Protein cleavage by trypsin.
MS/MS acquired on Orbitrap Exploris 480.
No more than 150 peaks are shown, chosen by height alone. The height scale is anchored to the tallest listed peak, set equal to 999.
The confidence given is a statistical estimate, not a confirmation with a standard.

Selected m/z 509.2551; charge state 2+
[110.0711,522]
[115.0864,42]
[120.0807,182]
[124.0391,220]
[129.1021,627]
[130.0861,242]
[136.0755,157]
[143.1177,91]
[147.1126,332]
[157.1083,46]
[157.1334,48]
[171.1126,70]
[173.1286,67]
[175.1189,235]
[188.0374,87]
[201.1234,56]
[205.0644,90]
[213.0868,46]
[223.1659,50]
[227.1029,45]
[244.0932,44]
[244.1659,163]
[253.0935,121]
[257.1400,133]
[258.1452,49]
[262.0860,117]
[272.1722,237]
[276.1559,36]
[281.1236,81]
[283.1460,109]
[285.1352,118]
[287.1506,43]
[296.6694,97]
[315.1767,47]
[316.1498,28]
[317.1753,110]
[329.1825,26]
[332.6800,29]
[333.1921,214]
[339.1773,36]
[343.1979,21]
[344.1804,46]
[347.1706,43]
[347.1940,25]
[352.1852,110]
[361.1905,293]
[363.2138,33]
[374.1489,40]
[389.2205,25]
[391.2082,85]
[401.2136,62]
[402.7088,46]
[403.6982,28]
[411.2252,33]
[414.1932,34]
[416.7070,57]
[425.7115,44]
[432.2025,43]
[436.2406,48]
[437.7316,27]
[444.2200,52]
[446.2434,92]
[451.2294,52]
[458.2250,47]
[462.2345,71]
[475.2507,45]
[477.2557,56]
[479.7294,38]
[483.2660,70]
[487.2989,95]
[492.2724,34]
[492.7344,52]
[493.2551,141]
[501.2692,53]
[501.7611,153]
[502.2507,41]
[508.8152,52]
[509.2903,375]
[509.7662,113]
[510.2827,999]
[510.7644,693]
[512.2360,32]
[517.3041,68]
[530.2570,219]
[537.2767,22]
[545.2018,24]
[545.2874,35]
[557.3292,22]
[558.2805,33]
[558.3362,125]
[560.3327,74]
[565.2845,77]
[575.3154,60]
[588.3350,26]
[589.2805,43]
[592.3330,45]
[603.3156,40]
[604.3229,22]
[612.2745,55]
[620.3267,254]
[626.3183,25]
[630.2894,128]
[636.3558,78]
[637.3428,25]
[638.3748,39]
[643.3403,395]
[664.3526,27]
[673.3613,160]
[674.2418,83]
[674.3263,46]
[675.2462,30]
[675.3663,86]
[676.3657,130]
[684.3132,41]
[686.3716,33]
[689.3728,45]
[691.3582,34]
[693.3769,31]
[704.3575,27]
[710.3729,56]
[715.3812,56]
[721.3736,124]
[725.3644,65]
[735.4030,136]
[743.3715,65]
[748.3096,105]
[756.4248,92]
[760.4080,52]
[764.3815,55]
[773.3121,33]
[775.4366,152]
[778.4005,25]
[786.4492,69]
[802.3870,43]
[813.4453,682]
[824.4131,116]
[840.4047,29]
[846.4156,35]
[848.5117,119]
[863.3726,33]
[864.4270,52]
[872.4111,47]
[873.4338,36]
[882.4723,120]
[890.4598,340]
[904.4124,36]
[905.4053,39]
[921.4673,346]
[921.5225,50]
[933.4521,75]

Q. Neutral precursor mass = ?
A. Computed: 1016.496 Da. Method: (m/z − 1.00728) × 2.

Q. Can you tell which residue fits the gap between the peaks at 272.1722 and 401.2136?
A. They sit 129.0414 apart, and that matches glutamate (E) (residue mass 129.0426).

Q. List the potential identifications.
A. GM(+15.99)GLLEEPR - very high

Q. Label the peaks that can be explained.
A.
m/z 813.4453: y7+
m/z 643.3403: y5+
m/z 272.1722: y2+
m/z 175.1189: y1+
m/z 530.2570: y4+
m/z 262.0860: b3+
m/z 756.4248: y6+
m/z 205.0644: b2+
m/z 401.2136: y3+
m/z 477.2557: parent-CH4SO++
m/z 157.1083: y1-H2O+
m/z 626.3183: y5-NH3+

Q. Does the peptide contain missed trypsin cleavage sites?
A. No missed sites.